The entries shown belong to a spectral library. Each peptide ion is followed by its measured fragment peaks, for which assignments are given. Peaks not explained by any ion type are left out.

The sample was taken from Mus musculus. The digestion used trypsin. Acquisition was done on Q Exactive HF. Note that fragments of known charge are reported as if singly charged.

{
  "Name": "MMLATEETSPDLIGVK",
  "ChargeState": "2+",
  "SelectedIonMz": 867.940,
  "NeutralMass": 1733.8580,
  "mz": [147.113,235.093,263.088,376.171,741.451,828.484,1058.574,1187.623,1288.661,1359.693],
  "rel": [17,17,100,34,81,22,28,39,67,68],
  "ion": ["y1","a2","b2","b3","y7","y8","y10","y11","y12","y13"]
}
Certainty: 99%